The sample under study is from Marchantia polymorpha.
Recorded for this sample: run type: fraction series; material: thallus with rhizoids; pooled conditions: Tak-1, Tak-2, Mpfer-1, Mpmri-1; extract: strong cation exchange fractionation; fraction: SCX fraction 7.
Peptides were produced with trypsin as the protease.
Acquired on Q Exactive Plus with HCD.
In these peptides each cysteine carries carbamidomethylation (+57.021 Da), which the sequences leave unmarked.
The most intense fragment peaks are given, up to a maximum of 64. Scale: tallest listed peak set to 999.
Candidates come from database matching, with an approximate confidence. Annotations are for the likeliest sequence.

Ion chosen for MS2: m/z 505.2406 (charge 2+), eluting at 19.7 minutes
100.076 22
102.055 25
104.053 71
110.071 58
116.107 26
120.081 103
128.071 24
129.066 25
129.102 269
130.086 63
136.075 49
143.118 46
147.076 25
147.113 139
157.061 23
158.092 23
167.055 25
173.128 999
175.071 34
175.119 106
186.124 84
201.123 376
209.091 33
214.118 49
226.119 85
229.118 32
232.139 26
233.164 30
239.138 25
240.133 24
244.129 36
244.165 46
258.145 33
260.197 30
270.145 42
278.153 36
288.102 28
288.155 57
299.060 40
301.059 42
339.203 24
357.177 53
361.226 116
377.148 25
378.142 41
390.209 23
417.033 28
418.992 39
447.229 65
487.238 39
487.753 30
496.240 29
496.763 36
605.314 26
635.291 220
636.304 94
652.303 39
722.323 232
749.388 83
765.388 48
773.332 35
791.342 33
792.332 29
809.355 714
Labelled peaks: y1 175.119, y3 390.209, y4 447.229, y6 635.291, y7 722.323, y8 809.355, b2 201.123, b3 288.155, y1-NH3 158.092, y8-H2O 791.342, y8-NH3 792.332, b3-H2O 270.145, b4-H2O 357.177, a2 173.128, internal SS-CO 147.076, internal SS-H2O 157.061, internal SS 175.071, M immonium 104.053
Peptide candidates:
  SLSSMGGSQR - 99%
Elemental formula: C38H68N14O16S; Precursor mass error: +0.8 ppm; Share of listed intensity explained: 58%; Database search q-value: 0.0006; Protein match: GYF domain-containing protein (AXG93_1962s1710, A0A176WEG7); Residues: 1153-1162; Residues whose order the peaks leave open: S1-L2, M5-G6, S8-Q9